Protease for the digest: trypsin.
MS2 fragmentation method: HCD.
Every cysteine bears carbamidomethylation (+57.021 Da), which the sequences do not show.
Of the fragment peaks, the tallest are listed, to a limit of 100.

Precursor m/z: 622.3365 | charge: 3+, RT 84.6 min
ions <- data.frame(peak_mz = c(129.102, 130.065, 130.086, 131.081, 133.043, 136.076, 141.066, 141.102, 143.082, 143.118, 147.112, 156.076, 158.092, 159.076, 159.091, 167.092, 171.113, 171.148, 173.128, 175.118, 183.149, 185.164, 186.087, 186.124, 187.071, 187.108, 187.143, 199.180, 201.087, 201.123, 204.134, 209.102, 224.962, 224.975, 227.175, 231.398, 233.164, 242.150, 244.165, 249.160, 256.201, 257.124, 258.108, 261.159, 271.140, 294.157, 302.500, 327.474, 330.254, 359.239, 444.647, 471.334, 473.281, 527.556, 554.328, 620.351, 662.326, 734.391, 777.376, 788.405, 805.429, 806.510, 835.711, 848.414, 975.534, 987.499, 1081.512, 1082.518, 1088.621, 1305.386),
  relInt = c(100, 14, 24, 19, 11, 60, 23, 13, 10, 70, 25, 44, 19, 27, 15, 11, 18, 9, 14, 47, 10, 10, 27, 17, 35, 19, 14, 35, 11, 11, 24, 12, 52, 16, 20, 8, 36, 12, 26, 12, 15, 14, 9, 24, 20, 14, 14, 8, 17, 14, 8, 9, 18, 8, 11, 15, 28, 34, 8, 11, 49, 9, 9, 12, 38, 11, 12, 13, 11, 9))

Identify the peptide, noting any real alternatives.
FLVDGSSALGLANFNAIR (confidence 0.99)

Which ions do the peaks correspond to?
158.092 (y1-NH3), 175.118 (y1), 233.164 (a2), 242.150 (int. ALG), 261.159 (b2), 359.239 (y3), 473.281 (y4), 620.351 (y5), 734.391 (y6), 777.376 (b8), 788.405 (y7-NH3), 805.429 (y7), 975.534 (y9), 1088.621 (y10)

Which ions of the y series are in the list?
y1, y3, y4, y5, y6, y7, y9 and y10.

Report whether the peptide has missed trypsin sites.
There are none.

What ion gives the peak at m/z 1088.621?
Peak m/z 1088.621 -> y10: the last 10 residues (LGLANFNAIR), charge 1+.